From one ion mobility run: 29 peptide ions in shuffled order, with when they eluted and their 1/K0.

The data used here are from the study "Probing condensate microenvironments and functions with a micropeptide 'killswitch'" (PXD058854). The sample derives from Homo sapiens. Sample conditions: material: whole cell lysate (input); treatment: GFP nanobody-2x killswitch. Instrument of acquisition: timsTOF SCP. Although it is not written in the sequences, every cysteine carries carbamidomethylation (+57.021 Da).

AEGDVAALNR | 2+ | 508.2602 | 17.1 min | 0.836
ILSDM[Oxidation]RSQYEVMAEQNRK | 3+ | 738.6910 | 22.2 min | 0.993
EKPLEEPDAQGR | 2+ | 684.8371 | 13.7 min | 0.962
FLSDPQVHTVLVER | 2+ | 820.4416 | 34.3 min | 1.103
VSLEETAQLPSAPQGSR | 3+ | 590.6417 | 31.5 min | 0.851
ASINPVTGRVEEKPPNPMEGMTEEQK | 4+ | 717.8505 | 32.1 min | 0.988
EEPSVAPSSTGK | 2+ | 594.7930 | 13.6 min | 0.874
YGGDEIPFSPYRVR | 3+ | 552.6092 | 36.2 min | 0.803
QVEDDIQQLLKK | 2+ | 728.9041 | 37.4 min | 1.042
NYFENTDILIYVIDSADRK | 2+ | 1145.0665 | 59.1 min | 1.353
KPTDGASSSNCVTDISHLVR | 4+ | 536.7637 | 30.4 min | 0.828
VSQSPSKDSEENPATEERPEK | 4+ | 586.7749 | 12.3 min | 0.850
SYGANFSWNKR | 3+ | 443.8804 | 25.2 min | 0.762
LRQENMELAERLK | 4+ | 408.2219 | 23.9 min | 0.706
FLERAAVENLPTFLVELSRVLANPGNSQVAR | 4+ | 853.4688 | 63.4 min | 1.072
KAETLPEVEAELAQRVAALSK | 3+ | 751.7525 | 51.6 min | 1.019
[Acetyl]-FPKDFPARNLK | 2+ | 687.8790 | 40.8 min | 1.003
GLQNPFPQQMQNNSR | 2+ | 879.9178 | 31.0 min | 1.092
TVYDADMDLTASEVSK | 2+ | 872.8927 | 33.6 min | 1.086
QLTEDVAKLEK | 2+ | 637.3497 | 24.5 min | 0.978
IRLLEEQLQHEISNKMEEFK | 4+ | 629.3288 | 42.8 min | 0.873
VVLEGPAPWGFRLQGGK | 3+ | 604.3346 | 43.9 min | 0.915
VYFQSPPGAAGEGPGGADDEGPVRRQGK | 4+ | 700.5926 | 25.4 min | 0.971
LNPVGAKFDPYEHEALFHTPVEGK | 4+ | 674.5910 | 38.4 min | 0.930
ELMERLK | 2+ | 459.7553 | 18.4 min | 0.818
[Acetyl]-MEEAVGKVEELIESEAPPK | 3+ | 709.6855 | 62.6 min | 0.950
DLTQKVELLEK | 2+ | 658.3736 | 33.3 min | 1.015
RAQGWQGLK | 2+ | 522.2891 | 17.2 min | 0.858
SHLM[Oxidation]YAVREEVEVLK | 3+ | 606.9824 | 36.2 min | 0.892